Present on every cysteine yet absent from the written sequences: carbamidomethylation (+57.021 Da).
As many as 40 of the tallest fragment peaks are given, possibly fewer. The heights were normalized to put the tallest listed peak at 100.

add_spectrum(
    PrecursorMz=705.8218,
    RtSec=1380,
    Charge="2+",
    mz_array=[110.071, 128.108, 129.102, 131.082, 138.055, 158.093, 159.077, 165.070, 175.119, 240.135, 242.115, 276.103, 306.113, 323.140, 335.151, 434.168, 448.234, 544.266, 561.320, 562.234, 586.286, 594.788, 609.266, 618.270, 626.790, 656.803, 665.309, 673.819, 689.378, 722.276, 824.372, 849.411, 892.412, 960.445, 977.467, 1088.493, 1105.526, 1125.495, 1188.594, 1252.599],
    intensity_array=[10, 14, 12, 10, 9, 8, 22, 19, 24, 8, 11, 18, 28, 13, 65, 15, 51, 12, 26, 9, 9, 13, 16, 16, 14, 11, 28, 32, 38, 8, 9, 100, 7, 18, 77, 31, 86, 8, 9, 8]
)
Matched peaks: 131.082: a2, 158.093: y1-NH3, 159.077: b2, 175.119: y1, 242.115: b3-CH4SO, 276.103: internal M[+15.9949]Q, 306.113: b3, 335.151: y2, 434.168: b4, 448.234: y3, 561.320: y4, 562.234: b5, 594.788: y9-CH4SO++, 618.270: y9-NH3++, 626.790: y9++, 673.819: parent-CH4SO++, 689.378: y5, 849.411: y6, 960.445: y7-NH3, 977.467: y7, 1088.493: y8-NH3, 1105.526: y8
Likeliest peptide: SAM[+15.9949]QQCQLLCR (99%)
Chemical formula: C54H95N19O19S3; Precursor error: +5.4 ppm; Organism: Homo sapiens; Observed mass: 1409.629 Da; Residues the ladder does not order: S1-A2

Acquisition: Organism: Homo sapiens. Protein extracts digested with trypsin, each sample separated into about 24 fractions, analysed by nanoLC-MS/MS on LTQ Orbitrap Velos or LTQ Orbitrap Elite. Note that fragmentation was by HCD.